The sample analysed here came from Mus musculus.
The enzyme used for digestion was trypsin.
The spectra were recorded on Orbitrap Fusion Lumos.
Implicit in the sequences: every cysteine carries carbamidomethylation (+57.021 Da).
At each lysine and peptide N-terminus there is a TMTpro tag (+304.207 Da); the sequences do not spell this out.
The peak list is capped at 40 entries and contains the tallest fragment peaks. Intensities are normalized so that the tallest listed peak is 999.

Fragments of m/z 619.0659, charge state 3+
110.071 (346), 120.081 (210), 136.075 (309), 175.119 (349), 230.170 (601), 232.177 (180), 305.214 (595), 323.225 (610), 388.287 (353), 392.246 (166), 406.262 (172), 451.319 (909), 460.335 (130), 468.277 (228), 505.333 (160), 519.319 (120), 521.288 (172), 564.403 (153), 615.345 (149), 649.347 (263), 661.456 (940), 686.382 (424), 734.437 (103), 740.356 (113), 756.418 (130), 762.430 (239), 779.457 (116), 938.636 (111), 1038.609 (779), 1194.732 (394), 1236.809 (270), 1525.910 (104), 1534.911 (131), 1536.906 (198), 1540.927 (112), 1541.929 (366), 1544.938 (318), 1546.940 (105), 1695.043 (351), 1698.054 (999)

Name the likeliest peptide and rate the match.
SEQLKPLK
Posterior probability: 99%

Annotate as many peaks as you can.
{"y1": 451.319, "y2": 564.403, "y3": 661.456, "b1": 392.246, "b2": 521.288, "b3": 649.347, "b4": 762.430, "b5": 1194.732, "a4": 734.437, "intact tag": 305.214}

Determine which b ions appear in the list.
b1, b2, b3, b4 and b5.

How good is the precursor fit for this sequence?
-0.1 ppm, based on a calculated m/z of 619.0659.

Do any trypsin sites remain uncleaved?
No missed sites.

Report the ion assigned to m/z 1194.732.
Ion: b5. m/z: 1194.732. Corresponds to the first 5 residues (SEQLK), charge 1+.